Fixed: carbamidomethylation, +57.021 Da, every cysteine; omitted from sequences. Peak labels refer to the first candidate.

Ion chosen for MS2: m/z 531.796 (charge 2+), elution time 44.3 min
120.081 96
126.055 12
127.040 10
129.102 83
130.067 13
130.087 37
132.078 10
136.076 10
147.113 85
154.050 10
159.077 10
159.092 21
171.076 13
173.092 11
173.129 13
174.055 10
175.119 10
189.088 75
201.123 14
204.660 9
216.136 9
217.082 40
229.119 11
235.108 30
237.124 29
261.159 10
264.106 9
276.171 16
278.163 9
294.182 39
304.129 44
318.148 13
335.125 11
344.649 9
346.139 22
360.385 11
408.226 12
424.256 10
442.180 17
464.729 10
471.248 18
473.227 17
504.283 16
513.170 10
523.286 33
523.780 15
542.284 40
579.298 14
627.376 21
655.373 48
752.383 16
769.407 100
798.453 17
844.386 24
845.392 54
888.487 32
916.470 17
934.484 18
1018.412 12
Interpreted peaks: 147.113: y1 +K; 294.182: y2 +F; 408.226: y3 +N; 261.159: y4²⁺ +L; 471.248: b3 +RWQ; 542.284: b4 +A; 655.373: b5 +L; 769.407: b6 +N; 129.102: y1-H2O; 130.087: y1-NH3; 276.171: y2-H2O; 504.283: y4-NH3; 752.383: b6-NH3; 627.376: a5; 523.286: parent-NH3²⁺; 120.081: F immonium; 159.092: W immonium
Peptide call: RWQALNFK
Reliability: 0.99
Elemental formula: C50H75N15O11
Theoretical neutral mass: 1061.5770 Da
Bonds covered: 5 of 7
Source protein: Dipeptidyl peptidase 4 (dpp4, Q2UH35)
Residues: 543-550

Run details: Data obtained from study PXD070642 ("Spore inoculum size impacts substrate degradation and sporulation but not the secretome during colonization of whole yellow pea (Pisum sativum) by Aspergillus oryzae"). The study's record names Lathyrus oleraceus and Aspergillus oryzae RIB40. Sample conditions: material: aqueous extract of colonized pea; time: 7 days; medium: whole yellow pea (solid-state fermentation). Proteins were digested with trypsin. The measurements were made on Orbitrap Exploris 480.